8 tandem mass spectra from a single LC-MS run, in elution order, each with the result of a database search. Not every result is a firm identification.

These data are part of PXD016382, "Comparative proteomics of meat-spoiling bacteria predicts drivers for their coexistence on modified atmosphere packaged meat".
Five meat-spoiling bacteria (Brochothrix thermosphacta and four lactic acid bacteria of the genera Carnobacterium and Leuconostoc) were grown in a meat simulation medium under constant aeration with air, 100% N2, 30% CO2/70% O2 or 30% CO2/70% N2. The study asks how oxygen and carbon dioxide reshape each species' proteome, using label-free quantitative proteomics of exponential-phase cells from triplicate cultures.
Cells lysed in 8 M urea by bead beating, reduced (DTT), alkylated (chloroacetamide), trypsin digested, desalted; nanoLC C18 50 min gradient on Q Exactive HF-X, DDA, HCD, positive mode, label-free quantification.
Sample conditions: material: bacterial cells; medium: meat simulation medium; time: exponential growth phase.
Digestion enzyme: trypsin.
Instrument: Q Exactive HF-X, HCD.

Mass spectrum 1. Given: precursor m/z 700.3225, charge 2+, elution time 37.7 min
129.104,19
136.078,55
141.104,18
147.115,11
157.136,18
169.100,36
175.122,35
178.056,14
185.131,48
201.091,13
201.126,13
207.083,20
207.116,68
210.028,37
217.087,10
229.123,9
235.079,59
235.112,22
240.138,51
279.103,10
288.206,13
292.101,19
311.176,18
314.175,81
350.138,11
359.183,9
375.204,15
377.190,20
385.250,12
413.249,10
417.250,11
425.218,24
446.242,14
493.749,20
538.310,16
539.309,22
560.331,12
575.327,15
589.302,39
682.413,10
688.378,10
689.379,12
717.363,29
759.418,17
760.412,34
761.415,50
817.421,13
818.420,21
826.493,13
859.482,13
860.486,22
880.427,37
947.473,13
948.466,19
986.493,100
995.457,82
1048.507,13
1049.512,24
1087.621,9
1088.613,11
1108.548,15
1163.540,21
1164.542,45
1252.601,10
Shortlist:
#1 M[+15.9949]SGIDYQGDEIR (99%)
Chemical formula: C57H90N16O23S | From protein: Potassium-transporting ATPase ATP-binding subunit (kdpB, A0A2X0RXI4) | Stretches of unproven order: G8-D9
Fragment ions: Y immonium 136.08; y1 175.12; a2 207.08; b2 235.08; y2 288.21; b3 292.10; y6^2+ 359.18; y3 417.25; y5 589.30; y6 717.36; y7 880.43; y8 995.46; y9 1108.55; y11 1252.60
Likely interfering peptide: AYDTEEELAAER, charge 2, m/z 698.83; its peaks: b2 235.11; b3 350.14; y3 375.20; y4 446.24; y7 817.42

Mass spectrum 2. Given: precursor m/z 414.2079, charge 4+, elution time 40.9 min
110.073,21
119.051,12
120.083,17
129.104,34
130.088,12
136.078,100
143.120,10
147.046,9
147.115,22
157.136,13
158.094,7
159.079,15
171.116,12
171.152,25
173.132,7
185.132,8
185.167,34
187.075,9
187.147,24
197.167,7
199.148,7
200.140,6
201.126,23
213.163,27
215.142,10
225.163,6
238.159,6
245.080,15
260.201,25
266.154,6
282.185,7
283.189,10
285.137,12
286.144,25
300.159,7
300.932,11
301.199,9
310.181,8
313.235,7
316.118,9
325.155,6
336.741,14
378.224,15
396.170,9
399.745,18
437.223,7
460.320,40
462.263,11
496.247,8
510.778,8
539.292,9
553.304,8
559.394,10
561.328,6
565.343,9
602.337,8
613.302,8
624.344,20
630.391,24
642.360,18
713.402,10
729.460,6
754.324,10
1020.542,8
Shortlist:
#1 YDAFHPDALADKYK (90%)
Chemical formula: C77H108N18O23 | From protein: Protein DltD (dltD, A0A291KH91) | Stretches of unproven order: Y1-H5, P6-L9, D11-K12
Fragment ions: H immonium 110.07; F immonium 120.08; y1-H2O 129.10; y1-NH3 130.09; Y immonium 136.08; y1 147.12; int DAL 300.16; y2 310.18; y9^2+ 510.78; y4 553.30; y5 624.34; y9 1020.54

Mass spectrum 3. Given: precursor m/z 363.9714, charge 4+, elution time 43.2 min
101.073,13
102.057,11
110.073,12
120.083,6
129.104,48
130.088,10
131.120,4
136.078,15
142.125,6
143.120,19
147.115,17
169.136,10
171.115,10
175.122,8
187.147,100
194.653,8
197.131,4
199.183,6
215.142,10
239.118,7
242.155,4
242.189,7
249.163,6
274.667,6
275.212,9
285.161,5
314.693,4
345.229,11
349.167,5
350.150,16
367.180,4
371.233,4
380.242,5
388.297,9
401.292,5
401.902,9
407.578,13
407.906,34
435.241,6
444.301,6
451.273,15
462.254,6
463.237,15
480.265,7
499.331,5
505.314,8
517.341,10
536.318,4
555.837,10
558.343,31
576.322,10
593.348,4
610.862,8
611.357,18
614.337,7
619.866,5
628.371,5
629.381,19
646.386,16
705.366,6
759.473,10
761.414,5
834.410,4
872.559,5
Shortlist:
#1 TIQTHLLEELKK (99%)
Chemical formula: C65H113N17O20 | Stretches of unproven order: none
Fragment ions: Q immonium 101.07; E immonium 102.06; H immonium 110.07; y1-H2O 129.10; y1-NH3 130.09; y1 147.12; a2 187.15; y3^2+ 194.65; b2-H2O 197.13; b2 215.14; int TH 239.12; int IQ 242.16; int LK 242.19; y2 275.21; y5-H2O^2+ 314.69; int QTH-H2O 349.17; int QTH 367.18; y6-H2O^2+ 371.23; y6^2+ 380.24; y3 388.30; y11^3+ 451.27; int IQTH 480.27; y4-H2O 499.33; y8^2+ 505.31; y4 517.34; y9^2+ 555.84; y10-H2O^2+ 610.86; y10-NH3^2+ 611.36; y10^2+ 619.87; y5-H2O 628.37; y5 646.39; y6 759.47; y7 872.56

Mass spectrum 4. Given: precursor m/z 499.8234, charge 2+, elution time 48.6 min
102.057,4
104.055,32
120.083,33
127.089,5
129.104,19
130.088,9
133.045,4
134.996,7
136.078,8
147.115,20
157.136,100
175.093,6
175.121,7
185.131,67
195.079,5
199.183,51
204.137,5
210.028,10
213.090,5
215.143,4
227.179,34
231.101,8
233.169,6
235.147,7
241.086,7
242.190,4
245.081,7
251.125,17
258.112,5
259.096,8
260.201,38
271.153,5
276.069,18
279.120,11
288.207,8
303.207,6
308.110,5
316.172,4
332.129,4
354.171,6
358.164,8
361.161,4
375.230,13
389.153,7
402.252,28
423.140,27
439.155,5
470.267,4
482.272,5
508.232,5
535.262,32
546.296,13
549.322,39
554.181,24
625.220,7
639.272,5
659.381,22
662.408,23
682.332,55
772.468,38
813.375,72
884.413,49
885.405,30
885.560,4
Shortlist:
#1 ILIIDQVGK (99%)
Chemical formula: C46H83N11O13 | Stretches of unproven order: D5-Q6
Fragment ions: y1-H2O 129.10; y1-NH3 130.09; y1 147.12; a2 199.18; y2 204.14; b2 227.18; y3 303.21; y5 546.30; y6 659.38; y7 772.47; y8 885.56
Likely interfering peptide: LAMFC[+57.0215]DIK, charge 2, m/z 499.25; its peaks: b2 185.13; y2 260.20; b3 316.17; y3 375.23; y4 535.26; y5 682.33; y6 813.38; y7 884.41

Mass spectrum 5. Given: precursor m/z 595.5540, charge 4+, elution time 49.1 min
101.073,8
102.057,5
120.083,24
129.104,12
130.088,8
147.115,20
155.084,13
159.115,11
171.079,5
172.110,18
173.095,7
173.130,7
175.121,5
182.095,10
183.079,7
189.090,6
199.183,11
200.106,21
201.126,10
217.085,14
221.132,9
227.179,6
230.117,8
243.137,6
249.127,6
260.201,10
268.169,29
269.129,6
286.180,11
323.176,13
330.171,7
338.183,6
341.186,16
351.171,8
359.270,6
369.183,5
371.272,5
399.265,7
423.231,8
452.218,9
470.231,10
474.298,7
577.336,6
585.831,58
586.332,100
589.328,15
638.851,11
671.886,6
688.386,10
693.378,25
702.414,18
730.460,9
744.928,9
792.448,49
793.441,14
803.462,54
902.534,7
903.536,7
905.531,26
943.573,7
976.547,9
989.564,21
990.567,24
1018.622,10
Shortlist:
#1 LLHAYSESSFEQFNLEHSIK (60%)
#2 none of these (40%)
Fragment ions: F immonium 120.08; y1-NH3 130.09; y1 147.12; a2 199.18; b2 227.18; y2 260.20

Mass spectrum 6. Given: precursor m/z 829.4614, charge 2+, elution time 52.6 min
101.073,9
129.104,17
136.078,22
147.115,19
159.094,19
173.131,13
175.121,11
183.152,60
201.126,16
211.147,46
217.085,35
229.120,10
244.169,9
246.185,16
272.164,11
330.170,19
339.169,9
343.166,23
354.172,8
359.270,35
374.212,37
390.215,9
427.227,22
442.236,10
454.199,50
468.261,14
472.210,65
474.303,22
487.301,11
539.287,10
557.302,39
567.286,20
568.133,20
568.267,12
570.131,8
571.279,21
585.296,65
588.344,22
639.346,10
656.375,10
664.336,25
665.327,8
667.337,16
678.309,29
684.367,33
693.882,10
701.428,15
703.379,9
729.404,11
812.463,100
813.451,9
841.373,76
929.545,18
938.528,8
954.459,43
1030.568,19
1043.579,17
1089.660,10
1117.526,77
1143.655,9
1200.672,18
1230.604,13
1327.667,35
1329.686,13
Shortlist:
#1 SIAWGIAQELDKAGAK (90%)
Chemical formula: C74H120N20O23 | From protein: Enoyl-[acyl-carrier-protein] reductase [NADH] (fabI, A0A1D2KV25) | Stretches of unproven order: S1-I2, A7-A15
Fragment ions: Q immonium 101.07; y1-H2O 129.10; y1 147.12; W immonium 159.09; a2 173.13; b2 201.13; a3 244.17; b3 272.16; y13^2+ 693.88; y14^2+ 729.40; y8-H2O 813.45; y10 1030.57; y11 1143.66; y12 1200.67

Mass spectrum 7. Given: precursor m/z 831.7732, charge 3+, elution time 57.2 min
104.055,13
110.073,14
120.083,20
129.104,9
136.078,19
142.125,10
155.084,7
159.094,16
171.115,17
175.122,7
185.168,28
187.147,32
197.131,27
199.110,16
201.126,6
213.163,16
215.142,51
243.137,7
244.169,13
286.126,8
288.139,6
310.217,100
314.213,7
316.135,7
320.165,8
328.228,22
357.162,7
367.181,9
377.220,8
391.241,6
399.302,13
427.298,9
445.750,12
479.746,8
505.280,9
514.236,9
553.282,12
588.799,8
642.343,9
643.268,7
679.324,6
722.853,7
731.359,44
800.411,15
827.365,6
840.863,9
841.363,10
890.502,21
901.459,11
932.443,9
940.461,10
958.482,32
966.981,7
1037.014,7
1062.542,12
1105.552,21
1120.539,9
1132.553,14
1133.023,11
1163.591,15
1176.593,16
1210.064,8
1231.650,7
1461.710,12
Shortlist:
#1 LAQFNIKDDSVVTGDPMSIAFPK (90%)
Chemical formula: C112H177N27O35S | Stretches of unproven order: L1-V11, G14-D15, P16-A20, P22-K23
Fragment ions: M immonium 104.06; F immonium 120.08; y1-H2O 129.10; y2 244.17; y3 391.24; y8^2+ 445.75; y8 890.50; y10 1062.54; y11 1163.59; b11 1231.65

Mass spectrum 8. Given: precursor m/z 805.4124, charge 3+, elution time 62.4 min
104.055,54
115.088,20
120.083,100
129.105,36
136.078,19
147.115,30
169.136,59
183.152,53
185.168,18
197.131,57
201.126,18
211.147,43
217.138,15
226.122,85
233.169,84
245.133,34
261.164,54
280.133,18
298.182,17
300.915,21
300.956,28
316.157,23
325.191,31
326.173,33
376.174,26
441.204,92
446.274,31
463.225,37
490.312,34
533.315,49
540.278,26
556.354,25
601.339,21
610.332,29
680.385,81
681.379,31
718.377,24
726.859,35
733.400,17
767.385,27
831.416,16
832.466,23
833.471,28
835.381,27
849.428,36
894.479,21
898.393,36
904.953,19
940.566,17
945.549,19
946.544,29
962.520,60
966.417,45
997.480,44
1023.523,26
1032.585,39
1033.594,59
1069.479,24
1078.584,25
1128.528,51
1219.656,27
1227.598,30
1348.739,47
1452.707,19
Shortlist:
#1 M[+15.9949]KISELMLPQVMVMDMTATTK (80%)
#2 MKISELM[+15.9949]LPQVMVMDMTATTK (10%)
Fragment ions (top candidate): M immonium 104.06; y1-H2O 129.11; y1 147.12; y8-NH3^2+ 441.20; b6 718.38; y13^2+ 726.86; y7 767.39; b7-H2O 831.42; b7 849.43; y8 898.39; b8 962.52; y9 997.48; y10 1128.53; y11 1227.60; y13 1452.71
Likely interfering peptide: FLSDISLVDQPFVK, charge 2, m/z 804.45; its peaks: b2 261.16; b4 463.23; y6 733.40; y7 832.47; y8 945.55; y9 1032.59